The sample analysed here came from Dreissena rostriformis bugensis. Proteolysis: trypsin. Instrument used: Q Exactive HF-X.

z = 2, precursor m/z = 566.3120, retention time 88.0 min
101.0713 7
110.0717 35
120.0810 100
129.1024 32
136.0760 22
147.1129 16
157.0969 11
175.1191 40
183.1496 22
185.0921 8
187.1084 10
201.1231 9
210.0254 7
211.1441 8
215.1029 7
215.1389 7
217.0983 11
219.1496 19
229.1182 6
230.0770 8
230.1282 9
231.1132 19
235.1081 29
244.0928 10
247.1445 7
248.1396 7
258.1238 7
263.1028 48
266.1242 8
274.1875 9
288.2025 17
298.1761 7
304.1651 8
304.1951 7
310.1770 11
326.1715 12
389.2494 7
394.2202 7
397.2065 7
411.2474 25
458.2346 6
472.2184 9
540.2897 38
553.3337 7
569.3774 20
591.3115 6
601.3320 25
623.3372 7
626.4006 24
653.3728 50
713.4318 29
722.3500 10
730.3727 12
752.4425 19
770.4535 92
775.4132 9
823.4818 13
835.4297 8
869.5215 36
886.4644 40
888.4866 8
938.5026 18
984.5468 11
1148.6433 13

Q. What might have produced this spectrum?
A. FDVGSGPAIIR
Chance of being right: 99%
Close rivals: nothing close

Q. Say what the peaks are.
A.
- immonium F, 120.0810
- internal-VG-CO, 129.1024
- internal-VG, 157.0969
- y1, 175.1191
- internal-DV-CO, 187.1084
- internal-DV, 215.1029
- a2, 235.1081
- b2, 263.1028
- y2, 288.2025
- y5, 569.3774
- y6, 626.4006
- y7, 713.4318
- y8-H2O, 752.4425
- y8, 770.4535
- y9, 869.5215
- y10, 984.5468
Probably co-isolated: QFVDSFHQKPIDAVIEHVR, 4+, precursor 567.05. Ions: y2 274.1875, y3 411.2474, y4 540.2897, y5 653.3728, y7 823.4818, y8 938.5026, y10 1148.6433